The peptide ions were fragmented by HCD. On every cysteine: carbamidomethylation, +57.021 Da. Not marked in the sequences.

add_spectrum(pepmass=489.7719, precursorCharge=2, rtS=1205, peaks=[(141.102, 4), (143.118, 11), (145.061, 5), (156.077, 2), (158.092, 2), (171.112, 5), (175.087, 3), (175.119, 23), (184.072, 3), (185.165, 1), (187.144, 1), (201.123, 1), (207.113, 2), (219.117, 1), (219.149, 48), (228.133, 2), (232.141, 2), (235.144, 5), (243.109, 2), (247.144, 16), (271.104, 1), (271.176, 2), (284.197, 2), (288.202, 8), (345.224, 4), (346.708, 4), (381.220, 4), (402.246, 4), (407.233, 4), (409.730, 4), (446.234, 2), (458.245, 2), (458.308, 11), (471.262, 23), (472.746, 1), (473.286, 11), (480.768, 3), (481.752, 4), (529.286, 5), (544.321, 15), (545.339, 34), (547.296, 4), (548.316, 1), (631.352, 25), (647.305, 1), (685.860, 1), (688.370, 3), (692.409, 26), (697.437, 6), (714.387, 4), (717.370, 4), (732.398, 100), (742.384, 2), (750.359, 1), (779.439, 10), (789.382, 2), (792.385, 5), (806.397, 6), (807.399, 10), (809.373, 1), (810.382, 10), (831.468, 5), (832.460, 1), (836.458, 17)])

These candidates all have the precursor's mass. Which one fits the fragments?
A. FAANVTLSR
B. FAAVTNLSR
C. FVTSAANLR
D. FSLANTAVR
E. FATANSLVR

Answer: C, FVTSAANLR. Match counts for b and y ions: 3 for A, 3 for B, 9 for C, 4 for D and 3 for E.

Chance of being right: 99%
Fragment assignments:
158.092 → y1-NH3
175.119 → y1
201.123 → int(VT)
219.149 → a2
228.133 → int(NL)
247.144 → b2
271.176 → y2-NH3
288.202 → y2
402.246 → y3
407.233 → y8-H2O(2+)
473.286 → y4
480.768 → parent-H2O(2+)
544.321 → y5
631.352 → y6
714.387 → y7-H2O
732.398 → y7
831.468 → y8